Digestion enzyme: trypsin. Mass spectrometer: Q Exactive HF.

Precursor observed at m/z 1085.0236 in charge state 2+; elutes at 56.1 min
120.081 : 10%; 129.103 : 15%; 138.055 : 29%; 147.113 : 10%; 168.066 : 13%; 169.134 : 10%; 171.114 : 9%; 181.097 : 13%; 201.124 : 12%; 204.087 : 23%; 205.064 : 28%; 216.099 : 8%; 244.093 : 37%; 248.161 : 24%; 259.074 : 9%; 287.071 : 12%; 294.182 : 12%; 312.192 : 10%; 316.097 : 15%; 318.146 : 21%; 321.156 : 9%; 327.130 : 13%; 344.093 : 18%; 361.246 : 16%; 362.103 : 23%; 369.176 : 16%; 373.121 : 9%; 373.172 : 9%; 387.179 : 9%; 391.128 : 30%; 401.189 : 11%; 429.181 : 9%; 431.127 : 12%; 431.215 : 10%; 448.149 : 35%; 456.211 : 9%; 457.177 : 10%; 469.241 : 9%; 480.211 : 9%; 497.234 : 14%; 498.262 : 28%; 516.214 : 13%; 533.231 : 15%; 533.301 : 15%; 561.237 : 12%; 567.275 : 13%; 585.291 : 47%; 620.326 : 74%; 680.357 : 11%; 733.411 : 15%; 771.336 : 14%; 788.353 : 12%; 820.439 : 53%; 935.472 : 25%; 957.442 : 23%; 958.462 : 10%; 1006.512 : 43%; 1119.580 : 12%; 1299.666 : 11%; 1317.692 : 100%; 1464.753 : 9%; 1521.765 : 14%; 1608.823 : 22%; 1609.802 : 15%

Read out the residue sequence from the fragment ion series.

The uncharged mass of the precursor at m/z 1085.0236 (2+) is 2168.033 Da.

Take water plus a proton (19.018) as the start and read the y series from the C-terminus:
y1 147.113: +128.095 = K
y2 248.161: +101.048 = T
y3 361.246: +113.085 = L/I
y5 533.301: +172.055 = a mass that would fit D + G
y6 620.326: +87.025 = S
y7 733.411: +113.085 = L/I
y8 820.439: +87.028 = S
y9 935.472: +115.033 = D
y10 1006.512: +71.040 = A
y11 1119.580: +113.068 = L/I
y13 1317.692: +198.112 = a mass that would fit P + T
y14 1464.753: +147.061 = F
y15 1521.765: +57.012 = G
From the last y ion to the whole peptide (MH+): 647.27 = a gap, not read here

With a proton (1.007) as the starting point, the b ladder from the N-terminus reads:
b2 244.093: +243.086 = a mass that would fit D + Q, or E + N, or G + W
b3 391.128: +147.035 = M(+15.99)
b4 448.149: +57.021 = G
b5 561.237: +113.088 = L/I

Between the cleavages of b 561.237 and y 1521.765, by the precursor mass: 87.05 = S

That gives (243.086 Da)M[Oxidation]GLSGF(198.112 Da)LADSLS(172.055 Da)LTK; these steps do not settle the rest. Any L could be I.

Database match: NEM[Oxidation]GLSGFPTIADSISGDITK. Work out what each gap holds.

243.086 Da is NE, whose residues add up to 243.086.
198.112 Da is PT, whose residues add up to 198.100.
172.055 Da is GD, whose residues add up to 172.048.
Calculated mass 2168.031 Da; observed 2168.033 Da.

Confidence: 0.99
Assigned peaks: 147.11: y1+; 248.16: y2+; 361.25: y3+; 533.30: y5+; 620.33: y6+; 733.41: y7+; 820.44: y8+; 935.47: y9+; 1006.51: y10+; 1119.58: y11+; 1317.69: y13+; 1464.75: y14+; 1521.77: y15+; 1608.82: y16+; 244.09: b2+; 391.13: b3+; 448.15: b4+; 561.24: b5+; 129.10: y1-H2O+; 1299.67: y13-H2O+; 327.13: b3-CH4SO+; 373.12: b3-H2O+; 431.13: b4-NH3+; 497.23: b5-CH4SO+; 216.10: a2+; 171.11: internal GL; 201.12: internal LS; 205.06: internal M[Oxidation]G; 294.18: internal PTI-H2O; 312.19: internal PTI; 318.15: internal M[Oxidation]GL; 373.17: internal ISGD; 585.29: internal PTIADS; 120.08: immonium F